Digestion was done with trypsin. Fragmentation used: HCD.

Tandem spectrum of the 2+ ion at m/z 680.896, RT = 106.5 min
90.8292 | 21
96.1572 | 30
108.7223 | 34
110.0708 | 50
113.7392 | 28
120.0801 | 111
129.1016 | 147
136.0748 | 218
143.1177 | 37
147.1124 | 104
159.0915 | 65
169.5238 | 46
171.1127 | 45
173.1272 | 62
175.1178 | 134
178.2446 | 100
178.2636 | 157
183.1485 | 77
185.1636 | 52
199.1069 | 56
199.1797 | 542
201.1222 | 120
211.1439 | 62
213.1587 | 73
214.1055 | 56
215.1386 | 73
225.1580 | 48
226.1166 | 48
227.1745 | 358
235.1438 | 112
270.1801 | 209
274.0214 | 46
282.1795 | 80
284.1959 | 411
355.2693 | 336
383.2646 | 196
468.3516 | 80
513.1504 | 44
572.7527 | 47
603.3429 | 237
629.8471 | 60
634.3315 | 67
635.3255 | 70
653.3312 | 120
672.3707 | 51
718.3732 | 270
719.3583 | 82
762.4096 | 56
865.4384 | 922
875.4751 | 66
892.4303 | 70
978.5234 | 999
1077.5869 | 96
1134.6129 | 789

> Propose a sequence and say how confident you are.
LLGVIFDSVIER
Confidence: 99%

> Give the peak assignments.
m/z 978.5234: y8
m/z 865.4384: y7
m/z 1134.6129: y10
m/z 199.1797: a2
m/z 284.1959: b3
m/z 227.1745: b2
m/z 355.2693: a4
m/z 718.3732: y6
m/z 603.3429: y5
m/z 270.1801: int LGV
m/z 383.2646: b4
m/z 175.1178: y1
m/z 120.0801: imm. F
m/z 1077.5869: y9
m/z 213.1587: int VI
m/z 185.1636: int VI-CO
m/z 171.1127: int LG
m/z 143.1177: int LG-CO

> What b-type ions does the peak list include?
b2, b3 and b4.